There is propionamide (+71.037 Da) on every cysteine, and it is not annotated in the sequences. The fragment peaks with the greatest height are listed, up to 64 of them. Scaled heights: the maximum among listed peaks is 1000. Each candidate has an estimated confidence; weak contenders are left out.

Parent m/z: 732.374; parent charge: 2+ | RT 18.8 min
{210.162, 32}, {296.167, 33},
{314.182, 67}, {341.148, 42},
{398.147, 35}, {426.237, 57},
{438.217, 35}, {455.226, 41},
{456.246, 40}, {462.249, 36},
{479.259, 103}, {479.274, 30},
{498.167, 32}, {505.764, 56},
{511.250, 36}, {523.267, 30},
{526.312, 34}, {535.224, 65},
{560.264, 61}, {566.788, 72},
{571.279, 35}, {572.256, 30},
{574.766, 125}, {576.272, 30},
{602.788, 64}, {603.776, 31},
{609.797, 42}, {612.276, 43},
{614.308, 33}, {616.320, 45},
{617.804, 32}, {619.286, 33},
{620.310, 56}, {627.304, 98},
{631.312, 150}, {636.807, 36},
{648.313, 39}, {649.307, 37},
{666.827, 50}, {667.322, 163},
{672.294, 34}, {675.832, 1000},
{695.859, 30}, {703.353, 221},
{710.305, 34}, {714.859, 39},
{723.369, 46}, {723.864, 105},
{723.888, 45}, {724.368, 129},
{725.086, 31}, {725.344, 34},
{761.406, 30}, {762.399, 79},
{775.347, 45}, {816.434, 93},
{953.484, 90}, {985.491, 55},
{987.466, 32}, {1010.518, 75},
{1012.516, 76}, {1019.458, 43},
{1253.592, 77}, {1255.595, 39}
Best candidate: IPNEGHISHFQGK (secure, 99%)
Formula: C65H98N20O19
Species: Homo sapiens
Measured neutral mass: 1462.733 Da
Matched peaks:
314.18,y3-H2O
341.15,PNE internal
479.26,y4
505.76,y9²⁺
511.25,b5
535.22,PNEGH internal
566.79,b10²⁺
616.32,y5
627.30,y11²⁺
648.31,b6
666.83,y12-H2O²⁺
667.32,y12-NH3²⁺
675.83,y12²⁺
703.35,y6
723.37,prec-H2O²⁺
723.86,prec-NH3²⁺
724.37,prec-NH3²⁺ iso1
761.41,b7
816.43,y7
953.48,y8
985.49,b9
1010.52,y9
1253.59,y11

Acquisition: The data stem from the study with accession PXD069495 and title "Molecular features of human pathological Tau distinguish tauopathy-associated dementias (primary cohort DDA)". The material is from Homo sapiens. The sample: material: cerebral cortex; clinical group: chronic traumatic encephalopathy; extract: sarkosyl-insoluble fraction. Proteolytic enzyme: trypsin. Data were collected on timsTOF Pro.